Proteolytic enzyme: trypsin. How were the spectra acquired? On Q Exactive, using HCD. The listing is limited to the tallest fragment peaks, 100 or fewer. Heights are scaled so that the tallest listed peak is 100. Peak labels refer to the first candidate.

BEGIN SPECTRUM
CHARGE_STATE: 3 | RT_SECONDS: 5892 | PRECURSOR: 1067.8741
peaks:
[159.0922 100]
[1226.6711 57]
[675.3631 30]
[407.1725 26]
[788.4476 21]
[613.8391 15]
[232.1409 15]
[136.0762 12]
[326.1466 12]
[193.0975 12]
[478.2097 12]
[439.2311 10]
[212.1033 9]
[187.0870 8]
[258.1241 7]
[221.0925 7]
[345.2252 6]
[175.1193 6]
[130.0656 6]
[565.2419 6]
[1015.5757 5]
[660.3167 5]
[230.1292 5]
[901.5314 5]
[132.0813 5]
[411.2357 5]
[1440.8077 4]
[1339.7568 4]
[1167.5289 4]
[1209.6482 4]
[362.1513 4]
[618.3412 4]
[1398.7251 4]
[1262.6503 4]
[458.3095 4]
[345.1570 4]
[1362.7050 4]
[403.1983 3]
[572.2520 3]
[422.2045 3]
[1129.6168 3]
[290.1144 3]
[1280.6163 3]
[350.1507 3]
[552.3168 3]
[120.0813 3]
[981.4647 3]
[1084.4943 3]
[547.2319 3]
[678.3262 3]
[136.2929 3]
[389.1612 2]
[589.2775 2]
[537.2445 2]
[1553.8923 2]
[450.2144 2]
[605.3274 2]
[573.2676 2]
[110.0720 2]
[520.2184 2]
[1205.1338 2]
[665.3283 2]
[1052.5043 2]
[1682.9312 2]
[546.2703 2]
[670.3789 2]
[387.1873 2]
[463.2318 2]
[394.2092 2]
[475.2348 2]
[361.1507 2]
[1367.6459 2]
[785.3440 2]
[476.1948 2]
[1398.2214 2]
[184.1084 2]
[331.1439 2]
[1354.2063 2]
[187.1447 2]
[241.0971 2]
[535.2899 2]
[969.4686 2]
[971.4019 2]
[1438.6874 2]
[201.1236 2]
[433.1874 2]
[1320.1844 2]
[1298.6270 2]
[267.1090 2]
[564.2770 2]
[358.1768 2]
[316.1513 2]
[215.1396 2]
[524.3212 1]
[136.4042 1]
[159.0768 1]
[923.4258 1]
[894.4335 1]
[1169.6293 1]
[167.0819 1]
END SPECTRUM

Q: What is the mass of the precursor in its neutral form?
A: (m/z − 1.00728) × 3 = 3200.600 Da.

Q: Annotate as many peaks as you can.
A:
- y1, 175.12
- y2, 232.14
- y3, 345.23
- y4, 458.31
- y5, 618.34
- y6, 675.36
- y7, 788.45
- y8, 901.53
- y9, 1015.58
- y10, 1129.62
- y11, 1226.67
- y11 2+, 613.84
- y12, 1339.76
- y12 2+, 670.38
- y13, 1440.81
- y14, 1553.89
- y15, 1682.93
- y22 2+, 1205.13
- y23 2+, 1262.65
- y25 2+, 1362.71
- y26 2+, 1398.22
- b2, 221.09
- b3, 407.17
- b4, 478.21
- b5, 565.24
- b6, 678.33
- y11-NH3, 1209.65
- y11-NH3 2+, 605.33
- b3-H2O, 389.16
- b5-H2O, 547.23
- b6-H2O, 660.32
- b17-NH3 2+, 923.43
- a2, 193.10
- a4, 450.21
- a5, 537.24
- internal AS, 159.08
- internal PN-CO, 184.11
- internal LT-CO, 187.14
- internal SL, 201.12
- internal PN, 212.10
- internal LT, 215.14
- internal WA-CO, 230.13
- internal WA, 258.12
- internal HE, 267.11
- internal SLD, 316.15
- internal PNN, 326.15
- internal IGC(+57.02), 331.14
- internal WAS, 345.16
- internal YW, 350.15
- internal ASLD, 387.19
- internal IPNN, 439.23
- internal PNNLI, 552.32
- immonium H, 110.07
- immonium Y, 136.08
- immonium W, 159.09
- y26 2+ 13C, 1398.73

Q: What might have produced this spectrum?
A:
1. GYWASLDASTQTTHELTIPNNLIGC(+57.02)IIGR 99%

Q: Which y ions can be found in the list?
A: y1, y2, y3, y4, y5, y6, y7, y8, y9, y10, y11, y12, y13, y14, y15, y22, y23, y25 and y26.

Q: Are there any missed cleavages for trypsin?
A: None were missed.

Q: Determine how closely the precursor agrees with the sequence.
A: Error +2.5 ppm vs. calculated m/z 1067.8714.

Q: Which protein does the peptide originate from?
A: Poly(rC)-binding protein 1 (PCBP1, Q15365), residues 269 to 297.